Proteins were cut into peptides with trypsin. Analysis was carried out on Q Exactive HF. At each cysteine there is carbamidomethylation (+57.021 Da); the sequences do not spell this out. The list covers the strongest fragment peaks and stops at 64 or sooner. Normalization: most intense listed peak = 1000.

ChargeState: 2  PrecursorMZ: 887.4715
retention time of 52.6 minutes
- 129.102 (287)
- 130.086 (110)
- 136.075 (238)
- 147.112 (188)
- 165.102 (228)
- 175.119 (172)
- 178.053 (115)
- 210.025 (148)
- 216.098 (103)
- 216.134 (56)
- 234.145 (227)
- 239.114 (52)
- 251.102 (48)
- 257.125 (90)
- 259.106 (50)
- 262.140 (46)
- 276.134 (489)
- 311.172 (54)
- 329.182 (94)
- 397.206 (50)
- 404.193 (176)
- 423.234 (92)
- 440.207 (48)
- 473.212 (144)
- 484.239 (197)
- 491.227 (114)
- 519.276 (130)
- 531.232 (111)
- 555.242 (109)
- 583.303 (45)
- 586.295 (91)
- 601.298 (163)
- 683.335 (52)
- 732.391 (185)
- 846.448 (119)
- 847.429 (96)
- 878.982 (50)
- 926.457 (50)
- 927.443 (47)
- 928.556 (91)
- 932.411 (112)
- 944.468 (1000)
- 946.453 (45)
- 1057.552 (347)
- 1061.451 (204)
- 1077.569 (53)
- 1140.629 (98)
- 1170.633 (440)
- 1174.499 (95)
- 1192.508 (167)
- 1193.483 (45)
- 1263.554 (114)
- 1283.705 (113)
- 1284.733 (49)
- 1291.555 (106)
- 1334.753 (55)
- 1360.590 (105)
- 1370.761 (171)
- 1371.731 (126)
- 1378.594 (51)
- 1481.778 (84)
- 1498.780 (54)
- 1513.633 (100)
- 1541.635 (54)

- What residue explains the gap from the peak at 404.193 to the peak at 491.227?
  A difference of 87.034 is observed; it matches serine (S), residue mass 87.032.

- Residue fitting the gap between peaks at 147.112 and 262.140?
  A residue mass of 115.027, that of aspartate (D), matches the observed gap of 115.028.

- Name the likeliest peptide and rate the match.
  FQQSILLPDNVEKDK (firm, 99%)

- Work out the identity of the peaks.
  m/z 944.468: y8
m/z 276.134: b2
m/z 1170.633: y10
m/z 1057.552: y9
m/z 129.102: y1-H2O
m/z 147.112: y1
m/z 732.391: y6
m/z 404.193: b3
m/z 1370.761: y12
m/z 473.212: b4-H2O
m/z 519.276: y4
m/z 491.227: b4
m/z 1283.705: y11
m/z 130.086: y1-NH3
m/z 555.242: int(PDNVE)
m/z 216.098: int(QS)
m/z 329.182: int(QSI)
m/z 586.295: b5-H2O
m/z 257.125: int(QQ)
m/z 1481.778: y13-NH3
m/z 311.172: int(QSI-H2O)
m/z 683.335: int(PDNVEK)
m/z 926.457: y8-H2O
m/z 259.106: b2-NH3
m/z 927.443: y8-NH3
m/z 262.140: y2

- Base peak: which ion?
  The ion y8 gives the peak at m/z 944.468; it corresponds to the last 8 residues (PDNVEKDK), charge 1+.

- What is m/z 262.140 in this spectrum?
  The peak at m/z 262.140 is assigned to y2, which represents the last 2 residues (DK), charge 1+.

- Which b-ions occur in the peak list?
  b2, b3 and b4.